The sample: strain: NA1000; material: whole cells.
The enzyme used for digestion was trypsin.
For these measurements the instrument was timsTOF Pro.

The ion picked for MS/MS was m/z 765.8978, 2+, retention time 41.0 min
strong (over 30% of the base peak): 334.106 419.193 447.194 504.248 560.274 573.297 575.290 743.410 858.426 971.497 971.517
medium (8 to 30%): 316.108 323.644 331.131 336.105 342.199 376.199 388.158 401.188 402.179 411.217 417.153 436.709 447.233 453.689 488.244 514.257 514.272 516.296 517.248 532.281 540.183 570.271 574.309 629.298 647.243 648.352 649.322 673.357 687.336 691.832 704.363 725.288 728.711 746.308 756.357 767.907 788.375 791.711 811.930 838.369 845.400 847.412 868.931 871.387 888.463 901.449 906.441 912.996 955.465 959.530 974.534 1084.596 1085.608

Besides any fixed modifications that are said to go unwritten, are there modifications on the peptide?
Yes. The peptide carries the following: deamidation on N7.

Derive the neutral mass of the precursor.
1529.781 Da [(m/z − 1.00728) × 2].

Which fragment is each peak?
573.297 is y5; 743.410 is y7; 858.426 is y8; 971.517 is y9; 1084.596 is y10; 334.106 is b3; 447.194 is b4; 560.274 is b5; 673.357 is b6; 788.375 is b7; 845.400 is b8; 648.352 is y12-NH3 2+; 419.193 is a4; 532.281 is a5; 342.199 is int. DIL; 1085.608 is y10 isotope

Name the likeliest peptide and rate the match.
MSDILLN[Deamidated]GLPTAER (firm)

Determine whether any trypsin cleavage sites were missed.
No site was missed.